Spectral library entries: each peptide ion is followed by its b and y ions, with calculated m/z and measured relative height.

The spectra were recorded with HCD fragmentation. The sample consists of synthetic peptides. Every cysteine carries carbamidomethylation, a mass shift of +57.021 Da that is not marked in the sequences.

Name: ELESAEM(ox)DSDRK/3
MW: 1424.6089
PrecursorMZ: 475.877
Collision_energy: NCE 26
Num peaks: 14
147.113 5 y1
243.134 7 b2
253.140 1 y4²⁺
303.214 10 y2
384.171 12 y6²⁺
448.693 25 y7²⁺
484.211 37 y8²⁺
505.273 5 y4
527.727 100 y9²⁺
592.248 62 y10²⁺
620.300 7 y5
648.790 7 y11²⁺
767.335 4 y6
896.378 2 y7

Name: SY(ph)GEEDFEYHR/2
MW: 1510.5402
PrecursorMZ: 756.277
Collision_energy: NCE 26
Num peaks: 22
175.119 37 y1
312.178 43 y2
331.069 100 b2
388.090 26 b3
475.241 61 y3
498.215 4 y7²⁺
517.133 36 b4
562.736 2 y8²⁺
591.247 50 y9²⁺
604.284 43 y4
646.176 16 b5
712.761 19 y10²⁺
751.352 60 y5
761.203 23 b6
866.379 54 y6
908.271 8 b7
995.422 57 y7
1037.314 9 b8
1124.464 15 y8
1181.486 78 y9
1200.377 2 b9
1337.436 15 b10

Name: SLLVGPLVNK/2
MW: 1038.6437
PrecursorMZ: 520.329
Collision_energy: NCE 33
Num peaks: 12
147.113 4 y1
201.123 92 b2
261.156 30 y2
285.684 2 y5²⁺
314.207 45 b3
360.224 17 y3
413.276 2 b4
473.308 3 y4
570.361 25 y5
627.382 100 y6
726.451 58 y7
839.535 33 y8

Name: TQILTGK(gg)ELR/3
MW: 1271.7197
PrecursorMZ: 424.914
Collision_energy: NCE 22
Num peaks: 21
175.119 14 y1
230.114 90 b2
288.203 22 y2
330.195 14 y4²⁺
343.198 26 b3
358.706 21 y5²⁺
409.230 50 y6²⁺
417.246 35 y3
428.748 2 b7²⁺
456.282 9 b4
465.772 52 y7²⁺
493.269 2 b8²⁺
522.314 100 y8²⁺
549.811 3 b9²⁺
557.329 3 b5
586.343 8 y9²⁺
614.351 2 b6
659.383 7 y4
716.405 26 y5
817.453 52 y6
930.537 7 y7

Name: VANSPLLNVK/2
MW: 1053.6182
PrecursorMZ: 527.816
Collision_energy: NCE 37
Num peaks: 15
147.113 16 y1
171.113 67 b2
246.181 11 y2
285.156 18 b3
342.226 30 y6²⁺
360.224 44 y3
372.188 6 b4
385.742 4 y7²⁺
473.308 40 y4
586.392 21 y5
683.445 100 y6
770.477 32 y7
809.452 2 b8
884.520 36 y8
955.557 21 y9

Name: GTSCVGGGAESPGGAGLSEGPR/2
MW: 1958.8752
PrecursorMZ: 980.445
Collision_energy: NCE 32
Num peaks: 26
159.076 6 b2
175.119 8 y1
272.172 3 y2
329.193 32 y3
406.139 8 b4
458.236 5 y4
499.257 2 y11²⁺
505.208 5 b5
545.268 21 y5
562.229 2 b6
658.352 3 y6
715.373 17 y7
728.345 2 y17²⁺
747.309 4 b9
786.410 6 y8
843.432 9 y9
876.352 2 b10
900.453 12 y10
997.506 100 y11
1084.538 55 y12
1213.581 27 y13
1284.618 17 y14
1341.639 21 y15
1398.661 28 y16
1455.682 81 y17
1554.751 13 y18

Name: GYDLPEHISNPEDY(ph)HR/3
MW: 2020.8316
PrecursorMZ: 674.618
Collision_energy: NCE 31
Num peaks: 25
175.119 15 y1
221.092 40 b2
278.107 2 y3²⁺
335.621 2 y4²⁺
336.119 86 b3
448.669 52 y6²⁺
505.690 1 y7²⁺
546.256 5 b5
555.208 18 y3
670.234 29 y4
674.278 42 y10²⁺
675.298 6 b6
787.325 100 y12²⁺
799.277 9 y5
812.357 2 b7
843.867 20 y13²⁺
896.330 56 y6
901.381 32 y14²⁺
925.441 6 b8
1010.373 10 y7
1012.473 2 b9
1097.405 42 y8
1126.516 9 b10
1210.489 12 y9
1347.548 4 y10

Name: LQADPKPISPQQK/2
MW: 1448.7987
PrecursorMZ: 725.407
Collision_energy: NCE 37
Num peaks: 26
147.113 12 y1
242.150 77 b2
275.171 17 y2
313.187 14 b3
399.229 7 y7²⁺
403.230 4 y3
428.214 13 b4
463.277 3 y8²⁺
500.283 67 y4
511.803 10 y9²⁺
525.267 2 b5
587.315 37 y5
588.325 9 b11²⁺
652.354 3 b12²⁺
653.362 3 b6
668.865 1 y12²⁺
700.399 5 y6
750.414 2 b7
797.452 100 y7
863.499 4 b8
925.547 7 y8
950.531 7 b9
1022.599 63 y9
1137.626 2 y10
1175.642 2 b11
1208.663 6 y11

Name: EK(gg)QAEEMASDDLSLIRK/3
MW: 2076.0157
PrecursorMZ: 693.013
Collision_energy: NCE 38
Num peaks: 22
147.113 33 y1
303.214 20 y2
308.711 3 y5²⁺
372.188 18 b2
415.188 5 b6²⁺
416.298 17 y3
422.766 5 y7²⁺
500.246 13 b3
523.796 11 y9²⁺
529.382 31 y4
559.314 5 y10²⁺
616.414 100 y5
617.256 4 b10²⁺
700.326 12 b5
729.498 53 y6
829.369 19 b6
844.525 40 y7
959.552 34 y8
1046.584 59 y9
1117.621 42 y10
1248.662 12 y11
1377.704 6 y12